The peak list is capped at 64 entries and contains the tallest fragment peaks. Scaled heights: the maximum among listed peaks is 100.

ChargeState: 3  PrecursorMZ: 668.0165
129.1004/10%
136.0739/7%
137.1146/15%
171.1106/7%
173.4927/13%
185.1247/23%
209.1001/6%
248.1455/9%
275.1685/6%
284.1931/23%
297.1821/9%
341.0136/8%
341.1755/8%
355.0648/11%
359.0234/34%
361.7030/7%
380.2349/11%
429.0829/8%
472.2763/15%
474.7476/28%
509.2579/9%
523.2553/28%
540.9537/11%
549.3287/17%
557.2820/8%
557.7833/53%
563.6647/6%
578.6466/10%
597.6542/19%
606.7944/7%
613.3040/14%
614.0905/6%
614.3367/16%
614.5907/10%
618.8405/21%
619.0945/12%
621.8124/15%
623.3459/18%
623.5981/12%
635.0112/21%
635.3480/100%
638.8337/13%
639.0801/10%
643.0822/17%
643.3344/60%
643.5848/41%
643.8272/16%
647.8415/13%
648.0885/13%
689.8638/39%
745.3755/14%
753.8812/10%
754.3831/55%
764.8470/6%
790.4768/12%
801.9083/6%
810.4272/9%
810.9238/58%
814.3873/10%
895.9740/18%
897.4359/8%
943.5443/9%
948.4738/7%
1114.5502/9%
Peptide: LGILEK[+8.0142]QPS[+79.9663]PEEIR[+10.0083]ER[+10.0083]
ID confidence: 0.99
Modifications: a heavy SILAC label on K6, phosphorylation on S9, a heavy SILAC label on R14 and a heavy SILAC label on R16; Molecular formula: C64[13C]18H141N14[15N]10O30P; Explained intensity: 42%; Backbone bonds with an ion: 7 of 15; Protein match: Protein PRRC2C (PRRC2C, Q9Y520); Organism: Homo sapiens; Precursor neutral mass: 2001.028 Da
Ions assigned:
185.1247 y1
297.1821 y4^2
361.7030 y5^2
948.4738 y7
474.7476 y7^2
171.1106 b2
284.1931 b3
790.4768 b7
509.2579 y8-H3PO4^2
1114.5502 y9-H3PO4
557.7833 y9-H3PO4^2
621.8124 y10-H3PO4^2
689.8638 y11-H3PO4^2
754.3831 y12-H3PO4^2
810.9238 y13-H3PO4^2
895.9740 y15-H3PO4^2
635.3480 prec-H3PO4^3

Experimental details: Sample organism: Homo sapiens. MS/MS acquired on Orbitrap Fusion.